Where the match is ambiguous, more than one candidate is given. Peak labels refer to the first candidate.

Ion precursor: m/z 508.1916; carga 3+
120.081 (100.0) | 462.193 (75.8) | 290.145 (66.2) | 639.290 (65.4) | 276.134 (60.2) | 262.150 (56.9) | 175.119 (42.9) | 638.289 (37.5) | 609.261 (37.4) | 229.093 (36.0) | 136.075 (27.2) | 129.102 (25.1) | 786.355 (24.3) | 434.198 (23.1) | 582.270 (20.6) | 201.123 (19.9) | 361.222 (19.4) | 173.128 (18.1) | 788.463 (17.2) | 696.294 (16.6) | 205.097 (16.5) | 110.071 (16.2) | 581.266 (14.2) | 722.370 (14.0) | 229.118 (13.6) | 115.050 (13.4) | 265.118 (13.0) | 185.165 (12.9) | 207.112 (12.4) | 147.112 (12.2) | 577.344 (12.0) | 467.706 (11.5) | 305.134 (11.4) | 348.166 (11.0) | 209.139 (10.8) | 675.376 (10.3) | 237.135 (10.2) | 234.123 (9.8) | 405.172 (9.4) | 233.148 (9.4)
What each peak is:
ion	m/z
y_1	175.119
y_2	290.145
y_3	405.172
y_4	462.193
y_5	609.261
y_5++	305.134
y_6	696.294
b_2	201.123
a_2	173.128
imm(F)	120.081
First choice: LSSQEAASSFGDDR with an iron(III) ion in place of three protons (+52.911 Da); the site is not settled
Confidence: 90%
Protein's organism: Homo sapiens; Precursor neutral mass: 1521.553 Da

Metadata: Species listed for the study: Homo sapiens and Mus musculus. Digested with trypsin. Recorded on Q Exactive.